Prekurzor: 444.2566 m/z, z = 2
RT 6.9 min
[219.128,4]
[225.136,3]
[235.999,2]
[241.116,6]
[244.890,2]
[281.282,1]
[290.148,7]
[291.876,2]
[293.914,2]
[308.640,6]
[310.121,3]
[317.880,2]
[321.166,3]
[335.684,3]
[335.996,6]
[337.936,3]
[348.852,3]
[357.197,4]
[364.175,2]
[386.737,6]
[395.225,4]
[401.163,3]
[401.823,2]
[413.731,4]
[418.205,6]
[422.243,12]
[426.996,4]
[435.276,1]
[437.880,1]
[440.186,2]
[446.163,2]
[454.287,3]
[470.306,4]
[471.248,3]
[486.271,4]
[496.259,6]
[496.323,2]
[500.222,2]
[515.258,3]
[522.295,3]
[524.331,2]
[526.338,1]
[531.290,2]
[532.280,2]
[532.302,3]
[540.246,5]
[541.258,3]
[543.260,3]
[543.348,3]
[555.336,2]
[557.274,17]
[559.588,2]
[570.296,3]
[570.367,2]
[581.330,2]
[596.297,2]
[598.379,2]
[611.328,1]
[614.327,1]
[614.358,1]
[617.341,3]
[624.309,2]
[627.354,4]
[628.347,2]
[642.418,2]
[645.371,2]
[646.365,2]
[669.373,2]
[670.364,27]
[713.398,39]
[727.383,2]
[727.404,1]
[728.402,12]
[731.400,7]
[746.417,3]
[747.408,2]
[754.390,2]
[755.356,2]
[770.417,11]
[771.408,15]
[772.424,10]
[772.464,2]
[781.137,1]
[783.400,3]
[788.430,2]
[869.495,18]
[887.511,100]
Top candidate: VTLRQDR (confidence 0.75)
What each peak is: 290.148 (y2), 335.684 (y5-NH3 2+), 357.197 (b6 2+), 418.205 (y3), 470.306 (b4), 557.274 (y4-NH3), 581.330 (b5-NH3), 598.379 (b5), 669.373 (y5-H2O), 670.364 (y5-NH3), 713.398 (b6), 770.417 (y6-H2O), 771.408 (y6-NH3), 788.430 (y6), 887.511 (parent)

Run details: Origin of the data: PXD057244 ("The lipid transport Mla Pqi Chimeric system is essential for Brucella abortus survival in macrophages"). In terms of species, the sample is from Brucella abortus. The sample: material: cell lysate; extract: Strep-tag affinity pull-down of MpcA (MagStrep XT beads). Protein digestion was performed with trypsin. Acquired on timsTOF Pro.